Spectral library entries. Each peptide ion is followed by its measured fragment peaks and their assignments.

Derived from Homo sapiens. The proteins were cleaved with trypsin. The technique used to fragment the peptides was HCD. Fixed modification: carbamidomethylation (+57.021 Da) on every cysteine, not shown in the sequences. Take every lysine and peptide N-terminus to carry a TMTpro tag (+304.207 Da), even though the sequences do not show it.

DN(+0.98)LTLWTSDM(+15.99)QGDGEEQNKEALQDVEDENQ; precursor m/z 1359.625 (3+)
138.055 : 287; 147.076 : 179 [y1]; 159.091 : 260 [Imm-W]
168.066 : 74; 181.061 : 86; 186.076 : 92
199.071 : 127; 204.087 : 206; 215.102 : 102 [internal DV]
217.082 : 105 [internal ED-CO]; 226.082 : 164; 226.118 : 67
227.066 : 219 [internal ED-H2O]; 227.842 : 702; 229.118 : 79 [internal N(+0.98)L]
230.170 : 180; 244.092 : 409 [y2-NH3]; 245.076 : 178 [internal ED]
261.119 : 296 [y2]; 274.092 : 91; 305.214 : 221 [cleaved tag]
310.103 : 90; 338.098 : 126; 344.145 : 70 [internal DVE]
355.124 : 121; 356.109 : 87; 357.177 : 89 [internal LQD]
359.120 : 75 [internal DEN]; 360.103 : 74; 388.287 : 185
420.240 : 193 [b1]; 451.320 : 128; 470.151 : 121
488.161 : 144 [y4-NH3]; 505.187 : 98 [y4]; 508.341 : 78
535.267 : 640 [b2]; 587.229 : 69; 634.229 : 73 [y5]
648.351 : 432 [b3]; 649.418 : 102; 705.374 : 119
724.414 : 85; 731.387 : 287 [b4-H2O]; 749.398 : 840 [b4]
834.489 : 136 [a5]; 844.472 : 280 [b5-H2O]; 862.482 : 999 [b5]
1020.565 : 130 [a6]; 1048.561 : 410 [b6]; 1119.559 : 74
1131.596 : 85 [b7-H2O]; 1149.611 : 181 [b7]; 1247.038 : 97
1279.036 : 154; 1311.035 : 124; 1351.668 : 249 [b9]
1394.664 : 100 [b19^2]; 1450.678 : 68 [b20-NH3^2]; 1459.678 : 154
1494.702 : 93 [b21^2]; 1551.242 : 102 [b22^2]; 1615.772 : 85
1673.286 : 112
Assignment confidence: confident

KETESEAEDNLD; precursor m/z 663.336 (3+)
173.092 : 61 [internal EA-CO]; 175.119 : 149; 183.113 : 51
185.056 : 52; 199.071 : 97 [internal ES-H2O]; 200.139 : 89 [internal NL-CO]
201.087 : 109 [internal EA]; 217.082 : 64 [internal ES]; 227.066 : 65
227.845 : 137; 228.134 : 50 [internal NL]; 230.077 : 103 [internal DN]
230.170 : 110; 233.180 : 57; 247.128 : 164 [y2]
272.171 : 232; 280.129 : 52; 298.139 : 125
305.213 : 81 [cleaved tag]; 392.246 : 65; 433.783 : 122 [b2^2]
451.319 : 111; 463.282 : 148; 484.305 : 80 [b3^2]
534.830 : 108; 548.827 : 495 [b4^2]; 576.651 : 69
583.338 : 212 [b5-H2O^2]; 589.833 : 51; 590.309 : 59
592.343 : 365 [b5^2]; 597.983 : 140; 614.353 : 112
618.990 : 79; 630.643 : 57; 630.684 : 63
631.020 : 137; 637.020 : 140; 642.867 : 178
643.340 : 59; 647.859 : 131 [b6-H2O^2]; 651.370 : 95
656.365 : 68; 656.864 : 999 [b6^2]; 678.385 : 113
683.379 : 83 [b7-H2O^2]; 691.385 : 147; 692.384 : 726 [b7^2]
700.393 : 66; 747.898 : 51 [b8-H2O^2]; 755.384 : 57
756.386 : 80; 756.903 : 397 [b8^2]; 805.412 : 71 [b9-H2O^2]
813.915 : 77; 814.417 : 825 [b9^2]; 857.440 : 104
862.432 : 125 [b10-H2O^2]; 865.955 : 65; 871.439 : 611 [b10^2]
1151.585 : 52; 1180.529 : 52; 1466.692 : 59
1580.738 : 50
Assignment confidence: confident